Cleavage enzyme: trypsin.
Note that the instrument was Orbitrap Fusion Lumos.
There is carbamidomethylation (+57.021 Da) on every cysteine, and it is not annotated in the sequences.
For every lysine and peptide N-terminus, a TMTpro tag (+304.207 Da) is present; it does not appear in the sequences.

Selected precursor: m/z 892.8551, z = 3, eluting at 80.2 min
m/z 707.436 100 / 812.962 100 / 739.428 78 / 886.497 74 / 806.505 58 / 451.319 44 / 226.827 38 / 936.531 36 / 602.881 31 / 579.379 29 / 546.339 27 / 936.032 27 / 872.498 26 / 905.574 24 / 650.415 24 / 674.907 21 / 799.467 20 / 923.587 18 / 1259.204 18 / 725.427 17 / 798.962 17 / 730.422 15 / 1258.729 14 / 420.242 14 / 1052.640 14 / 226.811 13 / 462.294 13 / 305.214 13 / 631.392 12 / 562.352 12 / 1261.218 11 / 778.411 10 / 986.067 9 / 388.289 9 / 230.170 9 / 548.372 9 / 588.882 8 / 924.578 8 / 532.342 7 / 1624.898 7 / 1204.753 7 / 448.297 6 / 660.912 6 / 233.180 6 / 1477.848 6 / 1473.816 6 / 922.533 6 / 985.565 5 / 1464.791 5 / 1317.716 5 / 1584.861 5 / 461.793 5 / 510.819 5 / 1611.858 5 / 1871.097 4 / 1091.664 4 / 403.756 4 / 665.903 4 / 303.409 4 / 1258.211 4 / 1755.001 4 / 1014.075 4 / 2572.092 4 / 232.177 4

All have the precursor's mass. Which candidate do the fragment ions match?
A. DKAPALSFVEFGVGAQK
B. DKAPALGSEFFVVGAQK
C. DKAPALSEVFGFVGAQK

B. Ion matches (b and y): 17 for A, 25 for B and 17 for C.

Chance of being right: 99%
Fragment annotation:
cleaved tag: 305.214
y5²⁺: 403.756
b1: 420.242
y1: 451.319
b3²⁺: 462.294
b4²⁺: 510.819
b5²⁺: 546.339
y2-NH3: 562.352
y2: 579.379
b6²⁺: 602.881
b7²⁺: 631.392
y3: 650.415
b8-H2O²⁺: 665.903
b8²⁺: 674.907
y4: 707.436
b9-H2O²⁺: 730.422
b9²⁺: 739.428
y5: 806.505
b10²⁺: 812.962
b11²⁺: 886.497
y6: 905.574
b3: 923.587
b12²⁺: 936.032
b12²⁺ isotope: 936.531
b13²⁺: 985.565
b13²⁺ isotope: 986.067
b14²⁺: 1014.075
y7: 1052.640
b5: 1091.664
b6: 1204.753
b9: 1477.848